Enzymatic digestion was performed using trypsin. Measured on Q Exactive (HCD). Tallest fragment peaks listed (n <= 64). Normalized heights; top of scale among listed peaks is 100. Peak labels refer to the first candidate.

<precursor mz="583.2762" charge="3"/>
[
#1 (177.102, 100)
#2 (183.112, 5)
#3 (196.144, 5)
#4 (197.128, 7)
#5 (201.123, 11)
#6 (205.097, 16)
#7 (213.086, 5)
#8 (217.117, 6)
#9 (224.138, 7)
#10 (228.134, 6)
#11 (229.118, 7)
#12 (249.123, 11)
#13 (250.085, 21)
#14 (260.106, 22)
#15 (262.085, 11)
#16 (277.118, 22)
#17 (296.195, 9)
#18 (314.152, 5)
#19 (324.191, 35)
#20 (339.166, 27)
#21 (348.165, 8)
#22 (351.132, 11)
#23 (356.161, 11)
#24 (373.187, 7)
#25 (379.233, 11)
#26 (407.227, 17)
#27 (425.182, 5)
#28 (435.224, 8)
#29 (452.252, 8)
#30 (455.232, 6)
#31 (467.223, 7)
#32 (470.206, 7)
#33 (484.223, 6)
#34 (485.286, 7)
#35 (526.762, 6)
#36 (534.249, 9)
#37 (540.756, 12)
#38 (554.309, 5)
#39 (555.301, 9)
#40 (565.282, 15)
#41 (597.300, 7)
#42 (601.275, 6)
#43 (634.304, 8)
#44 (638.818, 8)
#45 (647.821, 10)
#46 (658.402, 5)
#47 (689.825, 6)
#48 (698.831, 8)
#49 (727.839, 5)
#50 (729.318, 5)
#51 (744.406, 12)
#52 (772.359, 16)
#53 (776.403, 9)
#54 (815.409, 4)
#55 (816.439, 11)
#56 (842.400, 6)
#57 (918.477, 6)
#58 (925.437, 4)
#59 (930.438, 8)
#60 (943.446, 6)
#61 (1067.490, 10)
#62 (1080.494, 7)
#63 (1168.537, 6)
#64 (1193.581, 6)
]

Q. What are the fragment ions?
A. 177.102 -> a2; 205.097 -> b2; 250.085 -> y2; 351.132 -> y3; 467.223 -> internal EVTH; 534.249 -> y9++; 601.275 -> y5; 634.304 -> y11++; 689.825 -> y12-H2O++; 698.831 -> y12++; 772.359 -> y13++; 815.409 -> y7; 930.438 -> y8; 1067.490 -> y9; 1168.537 -> y10

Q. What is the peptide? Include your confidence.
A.
1. GFFEVTHDITHLTC(cam)A	very high

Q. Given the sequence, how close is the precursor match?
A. The m/z calculates to 583.2751, so the error is +1.8 ppm.

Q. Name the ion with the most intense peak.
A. m/z 177.102: a2, the first 2 residues (GF), charge 1+, minus CO.

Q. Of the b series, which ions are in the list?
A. b2.